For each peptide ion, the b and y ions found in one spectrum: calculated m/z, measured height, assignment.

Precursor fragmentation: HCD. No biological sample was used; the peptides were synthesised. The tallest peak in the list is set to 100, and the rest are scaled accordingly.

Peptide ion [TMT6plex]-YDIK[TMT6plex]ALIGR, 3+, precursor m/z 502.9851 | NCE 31
175.119 ... 21 (y1)
232.140 ... 3 (y2)
345.224 ... 3 (y3)
393.234 ... 4 (b1)
443.805 ... 3 (y6^2)
458.309 ... 2 (y4)
489.805 ... 16 (b4^2)
500.347 ... 100 (y7^2)
508.260 ... 49 (b2)
525.323 ... 29 (b5^2)
529.346 ... 4 (y5)
557.861 ... 13 (y8^2)
581.865 ... 48 (b6^2)
621.345 ... 2 (b3)
638.407 ... 32 (b7^2)
666.918 ... 38 (b8^2)

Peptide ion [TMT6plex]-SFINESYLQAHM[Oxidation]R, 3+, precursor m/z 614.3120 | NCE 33
175.119 ... 44 (y1)
230.110 ... 14 (y3^2)
265.629 ... 8 (y4^2)
317.202 ... 16 (b1)
322.154 ... 19 (y2)
329.658 ... 9 (y5^2)
386.200 ... 25 (y6^2)
459.213 ... 39 (y3)
464.271 ... 97 (b2)
467.732 ... 11 (y7^2)
511.248 ... 5 (y8^2)
530.250 ... 62 (y4)
577.355 ... 97 (b3)
658.309 ... 73 (y5)
691.398 ... 100 (b4)
771.393 ... 46 (y6)
820.440 ... 66 (b5)
907.472 ... 85 (b6)
934.456 ... 20 (y7)
1021.488 ... 10 (y8)
1070.536 ... 34 (b7)
1183.620 ... 10 (b8)

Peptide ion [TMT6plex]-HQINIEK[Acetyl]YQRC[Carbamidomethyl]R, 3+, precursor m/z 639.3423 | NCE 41
175.119 ... 62 (y1)
184.118 ... 11 (b1^2)
246.129 ... 5 (y3^2)
248.147 ... 52 (b2^2)
304.690 ... 20 (b3^2)
335.150 ... 21 (y2)
361.711 ... 66 (b4^2)
367.229 ... 83 (b1)
418.253 ... 7 (b5^2)
476.743 ... 35 (y6^2)
491.251 ... 5 (y3)
495.288 ... 100 (b2)
541.264 ... 4 (y7^2)
608.372 ... 29 (b3)
654.828 ... 9 (y9^2)
711.370 ... 12 (y10^2)
722.415 ... 52 (b4)
775.399 ... 21 (y11^2)
964.541 ... 17 (b6)
1081.521 ... 5 (y7)
1308.648 ... 4 (y9)

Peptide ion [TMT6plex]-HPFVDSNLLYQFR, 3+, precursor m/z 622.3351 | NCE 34
175.119 ... 19 (y1)
232.645 ... 5 (b2^2)
306.179 ... 47 (b3^2)
322.187 ... 11 (y2)
355.713 ... 23 (b4^2)
367.229 ... 86 (b1)
413.226 ... 58 (b5^2)
450.246 ... 21 (y3)
456.742 ... 19 (b6^2)
464.282 ... 5 (b2)
513.764 ... 40 (b7^2)
570.306 ... 21 (b8^2)
611.350 ... 31 (b3)
613.309 ... 100 (y4)
710.419 ... 16 (b4)
726.393 ... 89 (y5)
825.446 ... 13 (b5)
839.477 ... 29 (y6)
912.478 ... 5 (b6)
953.520 ... 16 (y7)
1026.521 ... 19 (b7)
1040.552 ... 15 (y8)
1155.579 ... 22 (y9)
1254.648 ... 9 (y10)

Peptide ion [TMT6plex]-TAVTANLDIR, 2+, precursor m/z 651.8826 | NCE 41
175.119 ... 31 (y1)
288.203 ... 100 (y2)
331.218 ... 12 (b1)
402.255 ... 21 (b2)
501.323 ... 17 (b3)
602.371 ... 14 (b4)
630.357 ... 1 (y5)
673.408 ... 9 (b5)
701.394 ... 2 (y6)
787.451 ... 11 (b6)
802.442 ... 3 (y7)
900.535 ... 2 (b7)
901.510 ... 3 (y8)
972.547 ... 4 (y9)
1015.562 ... 10 (b8)

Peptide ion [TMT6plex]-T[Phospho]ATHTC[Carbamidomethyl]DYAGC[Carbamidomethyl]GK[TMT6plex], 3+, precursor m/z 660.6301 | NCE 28
297.168 ... 5 (y3^2)
360.668 ... 7 (b4^2)
376.276 ... 7 (y1)
411.184 ... 11 (b1)
433.297 ... 32 (y2)
442.729 ... 4 (y6^2)
491.207 ... 12 (b6^2)
500.242 ... 9 (y7^2)
548.720 ... 70 (b7^2)
593.328 ... 28 (y3)
630.252 ... 57 (b8^2)
650.349 ... 100 (y4)
665.770 ... 57 (b9^2)
694.281 ... 15 (b10^2)
699.311 ... 4 (y10^2)
720.328 ... 9 (b4)
721.386 ... 49 (y5)
774.297 ... 5 (b11^2)
884.450 ... 19 (y6)
999.477 ... 11 (y7)
1096.433 ... 3 (b7)
1159.507 ... 6 (y8)
1260.555 ... 5 (y9)

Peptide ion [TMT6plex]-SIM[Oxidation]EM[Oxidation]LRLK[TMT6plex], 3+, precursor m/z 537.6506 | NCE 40
245.184 ... 2 (y2^2)
317.202 ... 43 (b1)
323.234 ... 11 (y3^2)
376.276 ... 91 (y1)
379.776 ... 36 (y4^2)
430.286 ... 60 (b2)
453.294 ... 8 (y5^2)
489.360 ... 100 (y2)
517.815 ... 4 (y6^2)
577.322 ... 15 (b3)
706.364 ... 21 (b4)
758.545 ... 2 (y4)